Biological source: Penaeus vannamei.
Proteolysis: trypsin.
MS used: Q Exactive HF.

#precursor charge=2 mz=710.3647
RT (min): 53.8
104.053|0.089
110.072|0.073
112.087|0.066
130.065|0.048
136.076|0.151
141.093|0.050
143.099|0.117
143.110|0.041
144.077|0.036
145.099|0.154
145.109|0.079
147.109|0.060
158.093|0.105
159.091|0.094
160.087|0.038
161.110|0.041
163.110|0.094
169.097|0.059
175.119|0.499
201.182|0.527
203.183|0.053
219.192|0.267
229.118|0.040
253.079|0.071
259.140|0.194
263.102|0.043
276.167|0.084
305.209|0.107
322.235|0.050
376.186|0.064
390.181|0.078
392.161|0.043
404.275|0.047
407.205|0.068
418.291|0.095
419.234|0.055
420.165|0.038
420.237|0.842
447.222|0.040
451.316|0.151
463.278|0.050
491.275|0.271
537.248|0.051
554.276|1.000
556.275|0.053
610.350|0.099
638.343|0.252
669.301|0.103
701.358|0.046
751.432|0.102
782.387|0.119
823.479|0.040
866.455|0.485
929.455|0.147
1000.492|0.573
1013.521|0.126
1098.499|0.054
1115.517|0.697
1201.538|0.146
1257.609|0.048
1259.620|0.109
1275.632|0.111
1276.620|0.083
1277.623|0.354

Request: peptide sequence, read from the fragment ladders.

From precursor m/z 710.3647 and charge 2+, the neutral mass comes to 1418.715 Da.

The y ladder begins at 19.018 (water plus a proton) and is read from the C-terminus:
y1 175.119: +156.101 = R
y2 276.167: +101.048 = T
y3 407.205: +131.038 = M
y4 554.276: +147.071 = F
y5 669.301: +115.025 = D
y6 782.387: +113.086 = L/I
y7 929.455: +147.068 = F
y8 1000.492: +71.037 = A
MH+ minus the last y ion: 419.23 = D with the terminal +304.21

b series, reading in from the N-terminus, initial value a proton (1.007):
b1 420.237: +419.230 = D with the terminal +304.21
b2 491.275: +71.038 = A
b3 638.343: +147.068 = F
b4 751.432: +113.089 = L/I
b5 866.455: +115.023 = D
b6 1013.521: +147.066 = F
Remaining mass between the last b ion and MH+ - H2O: 388.19 = a gap that this step does not resolve

Sequence matched: (itraq8)-DAFLDFMTR (theoretical mass 1418.717 Da). Caveat: nothing in these steps tells L from I.

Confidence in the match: firm, 99%
What each peak is:
554.276  y4
420.237  b1
1000.492  y8
175.119  y1
866.455  b5
491.275  b2
638.343  b3
259.140  y2-17
929.455  y7
1013.521  b6
782.387  y6
158.093  y1-17
669.301  y5
751.432  b4
610.350  a3
104.053  M immonium
276.167  y2
390.181  y3-17
407.205  y3
112.087  R-17 immonium
376.186  FLD internal
537.248  y4-17
463.278  a2
701.358  p-18(2+)
263.102  DF internal
229.118  LD internal
447.222  AFLD internal